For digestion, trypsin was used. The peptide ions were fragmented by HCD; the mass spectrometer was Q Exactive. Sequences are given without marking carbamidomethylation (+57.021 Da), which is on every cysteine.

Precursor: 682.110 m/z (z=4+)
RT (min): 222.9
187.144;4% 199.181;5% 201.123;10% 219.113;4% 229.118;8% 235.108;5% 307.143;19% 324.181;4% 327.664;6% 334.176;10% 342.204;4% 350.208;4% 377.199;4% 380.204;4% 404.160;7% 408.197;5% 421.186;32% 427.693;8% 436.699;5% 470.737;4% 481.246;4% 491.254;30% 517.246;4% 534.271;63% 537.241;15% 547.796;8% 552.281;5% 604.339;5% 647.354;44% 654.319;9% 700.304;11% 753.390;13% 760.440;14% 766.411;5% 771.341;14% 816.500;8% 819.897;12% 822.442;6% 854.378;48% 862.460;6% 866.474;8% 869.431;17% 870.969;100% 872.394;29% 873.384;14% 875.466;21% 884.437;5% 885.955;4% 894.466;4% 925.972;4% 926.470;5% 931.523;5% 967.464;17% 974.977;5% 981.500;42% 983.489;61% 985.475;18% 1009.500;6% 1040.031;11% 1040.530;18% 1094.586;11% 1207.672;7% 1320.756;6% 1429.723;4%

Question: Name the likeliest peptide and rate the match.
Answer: {"GVNHEYATIPGVREDVLDILLNCK": "99%"}

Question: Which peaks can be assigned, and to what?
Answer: int. LD-28 = 201.123, int. LD = 229.118, int. YA = 235.108, y_2 = 307.143, y_5^2 = 324.181, int. LDI = 342.204, a_4 = 380.204, y_3-17 = 404.160, b_4 = 408.197, y_3 = 421.186, b_8-18^2 = 427.693, b_8^2 = 436.699, y_4-17 = 517.246, y_4 = 534.271, b_5 = 537.241, y_5 = 647.354, int. PGVRED = 654.319, b_6 = 700.304, y_6 = 760.440, b_7 = 771.341, b_15^2 = 819.897, y_14^2 = 822.442, b_8-18 = 854.378, y_15-17^2 = 862.460, b_16^2 = 869.431, y_15^2 = 870.969, b_8 = 872.394, y_7 = 875.466, b_17^2 = 925.972, b_17^2+i = 926.470, b_9-18 = 967.464, b_18-17^2 = 974.977, b_18^2 = 983.489, b_9 = 985.475, b_19^2 = 1040.031, b_19^2+i = 1040.530